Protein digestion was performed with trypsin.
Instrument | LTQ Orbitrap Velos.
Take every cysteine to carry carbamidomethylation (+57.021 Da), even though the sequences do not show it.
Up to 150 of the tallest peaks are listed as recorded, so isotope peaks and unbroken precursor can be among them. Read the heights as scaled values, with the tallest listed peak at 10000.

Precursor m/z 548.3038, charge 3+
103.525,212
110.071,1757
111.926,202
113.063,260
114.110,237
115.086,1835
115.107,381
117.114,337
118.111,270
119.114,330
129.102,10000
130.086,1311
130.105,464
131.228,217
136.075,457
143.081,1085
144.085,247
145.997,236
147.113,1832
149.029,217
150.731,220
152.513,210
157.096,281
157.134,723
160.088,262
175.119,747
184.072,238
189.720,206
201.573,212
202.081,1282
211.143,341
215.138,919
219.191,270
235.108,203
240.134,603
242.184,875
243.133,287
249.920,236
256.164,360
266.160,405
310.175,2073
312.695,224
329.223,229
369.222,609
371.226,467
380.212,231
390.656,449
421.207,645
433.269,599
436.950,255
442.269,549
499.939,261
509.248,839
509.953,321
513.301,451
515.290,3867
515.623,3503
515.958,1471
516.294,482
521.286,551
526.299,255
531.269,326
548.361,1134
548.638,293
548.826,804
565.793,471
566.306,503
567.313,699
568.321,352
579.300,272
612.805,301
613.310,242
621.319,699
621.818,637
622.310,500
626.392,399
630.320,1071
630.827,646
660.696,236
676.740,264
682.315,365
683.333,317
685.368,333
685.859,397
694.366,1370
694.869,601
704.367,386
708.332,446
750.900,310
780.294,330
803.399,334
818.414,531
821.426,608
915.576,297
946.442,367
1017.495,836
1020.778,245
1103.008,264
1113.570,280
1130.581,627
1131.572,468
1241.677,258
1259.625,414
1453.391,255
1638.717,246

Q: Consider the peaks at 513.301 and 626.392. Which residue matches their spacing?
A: A difference of 113.091 is observed; it matches leucine or isoleucine (L/I), residue mass 113.084.

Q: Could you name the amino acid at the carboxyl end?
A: K = lysine.

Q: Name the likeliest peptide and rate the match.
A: AALKELAQNHKEYK, probability 99%

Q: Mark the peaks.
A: 147.11 is y1, 310.18 is y2, 567.31 is y4, 704.37 is y5, 818.41 is y6, 1017.50 is y8, 509.25 is y8++, 1130.58 is y9, 565.79 is y9++, 1259.63 is y10, 630.32 is y10++, 694.37 is y11++, 750.90 is y12++, 143.08 is b2, 256.16 is b3, 513.30 is b5, 626.39 is b6, 129.10 is y1-H2O, 130.09 is y1-NH3, 421.21 is y3-H2O, 1113.57 is y9-NH3, 621.32 is y10-H2O++, 685.37 is y11-H2O++, 685.86 is y11-NH3++, 115.09 is a2, 371.23 is int(LKE), 110.07 is imm. H, 136.08 is imm. Y, 130.11 is y1-H2O isotope, 144.09 is b2 isotope, 568.32 is y4 isotope, 621.82 is y10-H2O++ isotope, 630.83 is y10++ isotope, 694.87 is y11++ isotope

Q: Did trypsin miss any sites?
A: Missed after K4 and K11; count 2.

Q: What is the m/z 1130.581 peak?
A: The identity of the m/z 1130.581 peak is y9: the last 9 residues (LAQNHKEYK), charge 1+.

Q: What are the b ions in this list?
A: b2, b3, b5 and b6.